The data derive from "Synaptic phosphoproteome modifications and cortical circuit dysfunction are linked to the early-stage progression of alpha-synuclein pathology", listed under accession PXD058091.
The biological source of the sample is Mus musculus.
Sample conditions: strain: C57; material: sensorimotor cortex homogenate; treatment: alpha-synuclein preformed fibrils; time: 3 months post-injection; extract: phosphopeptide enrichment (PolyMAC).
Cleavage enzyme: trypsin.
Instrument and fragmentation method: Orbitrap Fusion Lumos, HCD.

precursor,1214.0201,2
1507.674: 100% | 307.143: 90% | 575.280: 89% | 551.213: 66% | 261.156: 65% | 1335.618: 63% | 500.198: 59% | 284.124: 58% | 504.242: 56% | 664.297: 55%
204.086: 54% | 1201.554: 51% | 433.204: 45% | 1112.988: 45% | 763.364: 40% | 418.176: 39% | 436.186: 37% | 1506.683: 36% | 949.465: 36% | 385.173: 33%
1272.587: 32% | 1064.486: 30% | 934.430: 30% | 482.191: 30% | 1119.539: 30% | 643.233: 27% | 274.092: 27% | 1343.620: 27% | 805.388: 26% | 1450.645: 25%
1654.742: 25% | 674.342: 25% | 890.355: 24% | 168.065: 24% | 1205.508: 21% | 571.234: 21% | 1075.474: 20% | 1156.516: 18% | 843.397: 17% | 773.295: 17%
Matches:
1. DSPGETDAFGN(deam)SEGKEMVAAGDNK (almost certain, 98%)
Elemental formula: C98H151N27O43S
Error: +3.2 ppm
Intensity explained: 52%
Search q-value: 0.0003
Source protein: Glutaminase kidney isoform, mitochondrial (Gls, D3Z7P3)
Precursor neutral mass: 2426.026 Da
Residues the ladder does not order: D1-S2, P3-A8, S12-E13, G14-K15, G21-D22, N23-K24
Assignments:
y2+ 261.156
int(PGE) 284.124
int(PGET) 385.173
y4+ 433.204
int(PGETD) 500.198
y5+ 504.242
int(PGETDA) 571.234
y6+ 575.280
y7+ 674.342
b8+ 773.295
y8+ 805.388
y9+ 934.430
y22++ 1112.988
y11+ 1119.539
prec-NH3++ 1205.508
y13+ 1335.618
y14+ 1450.645
y15+ 1507.674
y16+ 1654.742